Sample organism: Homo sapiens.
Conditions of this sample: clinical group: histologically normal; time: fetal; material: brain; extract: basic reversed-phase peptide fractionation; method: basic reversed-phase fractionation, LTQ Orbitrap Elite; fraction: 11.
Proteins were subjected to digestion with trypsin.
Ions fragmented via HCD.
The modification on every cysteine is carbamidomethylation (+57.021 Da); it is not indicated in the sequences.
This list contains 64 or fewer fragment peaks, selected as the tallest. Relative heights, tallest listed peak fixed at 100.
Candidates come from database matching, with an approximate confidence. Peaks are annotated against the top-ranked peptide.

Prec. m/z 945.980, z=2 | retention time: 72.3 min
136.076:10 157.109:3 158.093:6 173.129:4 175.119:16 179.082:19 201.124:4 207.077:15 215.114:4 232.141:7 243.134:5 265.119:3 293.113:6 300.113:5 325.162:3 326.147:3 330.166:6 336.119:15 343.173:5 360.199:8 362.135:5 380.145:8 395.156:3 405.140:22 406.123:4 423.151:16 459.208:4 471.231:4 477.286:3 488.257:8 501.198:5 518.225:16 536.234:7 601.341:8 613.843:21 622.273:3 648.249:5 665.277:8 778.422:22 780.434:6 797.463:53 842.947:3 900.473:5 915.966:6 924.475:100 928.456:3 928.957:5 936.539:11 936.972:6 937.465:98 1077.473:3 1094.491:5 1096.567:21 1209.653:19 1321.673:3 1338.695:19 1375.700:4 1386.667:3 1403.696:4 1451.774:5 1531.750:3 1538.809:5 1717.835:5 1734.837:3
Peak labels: 136.08 immonium Y, 157.11 y1-18, 158.09 y1-17, 173.13 internal SL-28, 175.12 y1, 179.08 a1, 201.12 internal SL, 207.08 b1, 215.11 y2-17, 232.14 y2, 243.13 internal LE, 330.17 internal ESL, 336.12 b2, 343.17 y3-17, 360.20 y3, 395.16 a3, 405.14 b3-18, 423.15 b3, 459.21 internal ESLE, 471.23 y4-17, 477.29 y8^2, 488.26 y4, 518.23 b4-18, 536.23 b4, 601.34 y5, 613.84 y10^2, 665.28 b5, 778.42 y13^2, 780.43 y7-17, 797.46 y7, 842.95 y14^2, 936.54 y8-17, 936.97 precursor-18^2, 937.47 precursor-17^2, 1077.47 b8-17, 1094.49 b8, 1096.57 y9-17, 1209.65 y10-17, 1338.70 y11-17, 1375.70 a11, 1386.67 b11-17, 1403.70 b11, 1451.77 y12-17, 1531.75 b12, 1538.81 y13-17
Proposed sequence: [Carbamyl]-YESLELCRPVLQQGR
How sure: 0.99
Not ruled out: none found
Mods: carbamylation on the N-terminus
Formula: C80H131N25O26S
Bonds covered: 12 of 14
From protein: Clathrin heavy chain 1 (CLTC, Q00610)
Residues the ladder does not order: L6-C7, P9-V10